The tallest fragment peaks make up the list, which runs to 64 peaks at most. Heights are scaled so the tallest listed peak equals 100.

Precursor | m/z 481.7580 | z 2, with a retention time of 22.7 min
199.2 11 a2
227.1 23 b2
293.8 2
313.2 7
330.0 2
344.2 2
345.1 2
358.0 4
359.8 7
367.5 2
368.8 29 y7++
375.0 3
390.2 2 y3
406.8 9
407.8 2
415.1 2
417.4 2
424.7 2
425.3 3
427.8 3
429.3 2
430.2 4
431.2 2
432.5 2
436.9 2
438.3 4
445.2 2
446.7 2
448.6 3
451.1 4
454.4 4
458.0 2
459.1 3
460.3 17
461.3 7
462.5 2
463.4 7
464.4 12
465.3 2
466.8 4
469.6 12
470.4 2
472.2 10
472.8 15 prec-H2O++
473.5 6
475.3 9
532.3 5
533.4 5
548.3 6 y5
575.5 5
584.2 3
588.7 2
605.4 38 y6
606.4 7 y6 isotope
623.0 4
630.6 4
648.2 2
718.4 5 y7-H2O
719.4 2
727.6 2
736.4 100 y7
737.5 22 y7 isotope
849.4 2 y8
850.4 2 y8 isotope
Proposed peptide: ILMGSANTR
How sure: almost certain, 99%
Alternatives: none found
PTMs: none; Elemental formula: C39H71N13O13S; Error: -0.1 ppm; Share of listed intensity explained: 55%; Cleavages seen: 5 of 8

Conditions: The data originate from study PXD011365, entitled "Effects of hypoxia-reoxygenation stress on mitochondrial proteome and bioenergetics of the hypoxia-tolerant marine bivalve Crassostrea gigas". Sample species: Magallana gigas. The sample: material: gill mitochondria. Peptides were generated by digestion with trypsin. The peptide ions were fragmented by CID. Fragment tolerance: 0.5 m/z.